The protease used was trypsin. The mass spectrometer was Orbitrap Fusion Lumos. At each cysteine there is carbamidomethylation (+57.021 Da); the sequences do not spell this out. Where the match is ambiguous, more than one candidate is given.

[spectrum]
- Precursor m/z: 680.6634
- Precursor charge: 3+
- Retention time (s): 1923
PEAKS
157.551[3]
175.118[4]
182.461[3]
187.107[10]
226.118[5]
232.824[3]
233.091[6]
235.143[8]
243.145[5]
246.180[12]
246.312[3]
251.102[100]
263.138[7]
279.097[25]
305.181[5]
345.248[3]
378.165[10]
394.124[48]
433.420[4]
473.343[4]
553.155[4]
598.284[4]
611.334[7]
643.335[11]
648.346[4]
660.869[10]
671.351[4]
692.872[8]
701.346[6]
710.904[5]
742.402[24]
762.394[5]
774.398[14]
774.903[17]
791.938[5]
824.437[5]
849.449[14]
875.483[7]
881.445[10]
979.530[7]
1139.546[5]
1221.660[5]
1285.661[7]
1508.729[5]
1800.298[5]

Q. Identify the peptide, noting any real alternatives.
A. DYDVYVNKM(ox)M(ox)EFKVVK (secure)

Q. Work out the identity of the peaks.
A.
ion	m/z
y(2)	246.18
y(3)	345.25
y(4)	473.34
y(10)	1285.66
y(10)++	643.34
y(11)++	692.87
y(12)++	774.40
y(14)++	881.45
b(2)	279.10
b(3)	394.12
y(8)-CH4SO	979.53
y(10)-CH4SO	1221.66
y(10)-CH4SO++	611.33
y(11)-CH4SO++	660.87
y(12)-CH4SO++	742.40
y(14)-CH4SO++	849.45
a(2)	251.10
int. VY-CO	235.14
int. NK	243.15
int. VY	263.14
int. YDV	378.17
y(12)++ isotope	774.90

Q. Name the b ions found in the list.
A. b2 and b3.